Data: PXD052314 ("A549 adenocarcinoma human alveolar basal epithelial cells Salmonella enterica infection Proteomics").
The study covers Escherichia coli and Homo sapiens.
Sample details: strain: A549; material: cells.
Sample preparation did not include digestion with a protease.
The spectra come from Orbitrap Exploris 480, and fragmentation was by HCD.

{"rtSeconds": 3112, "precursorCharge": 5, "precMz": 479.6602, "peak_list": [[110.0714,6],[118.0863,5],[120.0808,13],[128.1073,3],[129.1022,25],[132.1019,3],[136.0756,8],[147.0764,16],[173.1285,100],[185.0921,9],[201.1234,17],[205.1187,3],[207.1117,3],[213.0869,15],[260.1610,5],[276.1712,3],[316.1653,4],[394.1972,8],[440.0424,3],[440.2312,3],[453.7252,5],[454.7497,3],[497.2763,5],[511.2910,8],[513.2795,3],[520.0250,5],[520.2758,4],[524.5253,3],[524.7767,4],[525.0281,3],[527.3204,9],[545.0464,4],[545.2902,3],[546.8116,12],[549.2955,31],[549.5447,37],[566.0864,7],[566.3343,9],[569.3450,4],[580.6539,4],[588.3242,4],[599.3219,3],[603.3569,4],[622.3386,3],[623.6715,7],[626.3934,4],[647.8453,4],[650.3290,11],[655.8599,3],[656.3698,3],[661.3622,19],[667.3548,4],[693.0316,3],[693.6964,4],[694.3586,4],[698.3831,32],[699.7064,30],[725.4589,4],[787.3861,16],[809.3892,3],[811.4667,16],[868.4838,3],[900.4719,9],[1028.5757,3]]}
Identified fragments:
immonium H: 110.0714
y1: 118.0863
immonium F: 120.0808
a2: 173.1285
int(PD-CO): 185.0921
b2: 201.1234
y2: 205.1187
int(PD): 213.0869
int(FK): 276.1712
y7++: 394.1972
y15+++: 580.6539
y10++: 588.3242
precursor++++: 599.3219
y16+++: 623.6715
y6: 650.3290
y17+++: 661.3622
y18+++: 699.7064
y7: 787.3861
y8: 900.4719
y9: 1028.5757
Sequences that fit:
  SLPDLEGRTHIFKIHARSMSV (secure)
Modified residues: none | Elemental formula: C105H172N32O30S | Monoisotopic mass: 2393.2638 Da | Protein match: 26S proteasome regulatory subunit 7 (PSMC2, P35998) | Taxon: Homo sapiens | Neutral mass: 2393.265 Da | Order not fixed by the main ion series: S1-L2, G7-I11, A16-M19